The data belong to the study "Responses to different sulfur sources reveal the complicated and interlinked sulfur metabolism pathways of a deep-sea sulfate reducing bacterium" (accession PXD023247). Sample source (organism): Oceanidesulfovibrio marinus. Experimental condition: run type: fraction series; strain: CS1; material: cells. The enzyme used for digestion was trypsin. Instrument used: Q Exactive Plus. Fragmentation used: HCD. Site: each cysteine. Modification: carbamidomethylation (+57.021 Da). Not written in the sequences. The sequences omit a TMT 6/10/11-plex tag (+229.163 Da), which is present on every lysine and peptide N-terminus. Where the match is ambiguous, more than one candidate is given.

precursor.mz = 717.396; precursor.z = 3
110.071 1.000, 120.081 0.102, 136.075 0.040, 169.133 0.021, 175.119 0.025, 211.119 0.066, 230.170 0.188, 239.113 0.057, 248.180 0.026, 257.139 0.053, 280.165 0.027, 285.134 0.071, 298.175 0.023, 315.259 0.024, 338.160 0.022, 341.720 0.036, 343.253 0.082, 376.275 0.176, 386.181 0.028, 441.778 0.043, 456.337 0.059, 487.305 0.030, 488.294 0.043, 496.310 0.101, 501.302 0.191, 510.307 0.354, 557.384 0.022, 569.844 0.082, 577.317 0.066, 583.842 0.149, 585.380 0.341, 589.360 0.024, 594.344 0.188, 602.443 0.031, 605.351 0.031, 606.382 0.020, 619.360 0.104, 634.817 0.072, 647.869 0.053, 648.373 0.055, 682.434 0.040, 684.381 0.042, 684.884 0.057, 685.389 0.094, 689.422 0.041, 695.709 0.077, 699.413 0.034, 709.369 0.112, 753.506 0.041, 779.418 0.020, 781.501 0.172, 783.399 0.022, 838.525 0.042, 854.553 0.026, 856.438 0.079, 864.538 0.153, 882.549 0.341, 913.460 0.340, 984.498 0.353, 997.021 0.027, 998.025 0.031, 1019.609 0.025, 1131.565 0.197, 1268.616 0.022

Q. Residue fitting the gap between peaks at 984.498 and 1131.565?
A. Gap: 147.067 | Match: phenylalanine (F) | Residue mass: 147.068

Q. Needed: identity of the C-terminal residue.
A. Residue: lysine (K).

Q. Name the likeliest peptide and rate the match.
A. LLEPVTHFAGFDW[+31.9898]K 90%

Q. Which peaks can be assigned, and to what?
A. [(376.275, "y1"), (594.344, "y2"), (709.369, "y3"), (856.438, "y4"), (913.460, "y5"), (984.498, "y6"), (1131.565, "y7"), (1268.616, "y8"), (634.817, "y8 2+"), (783.399, "y11 2+"), (343.253, "b1"), (456.337, "b2"), (585.380, "b3"), (682.434, "b4"), (781.501, "b5"), (882.549, "b6"), (1019.609, "b7"), (510.307, "b7 2+"), (583.842, "b8 2+"), (619.360, "b9 2+"), (647.869, "b10 2+"), (577.317, "y2-NH3"), (864.538, "b6-H2O"), (501.302, "b7-H2O 2+"), (315.259, "a1"), (557.384, "a3"), (753.506, "a5"), (854.553, "a6"), (211.119, "internal-TH-CO"), (239.113, "internal-TH"), (257.139, "internal-HF-CO"), (280.165, "internal-PVT-H2O"), (285.134, "internal-HF"), (298.175, "internal-PVT"), (386.181, "internal-THF"), (110.071, "H immonium"), (120.081, "F immonium"), (230.170, "tag ion"), (648.373, "b10 2+ 13C")]

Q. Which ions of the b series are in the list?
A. b1, b2, b3, b4, b5, b6, b7, b8, b9 and b10.

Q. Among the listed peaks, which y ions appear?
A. y1, y2, y3, y4, y5, y6, y7, y8 and y11.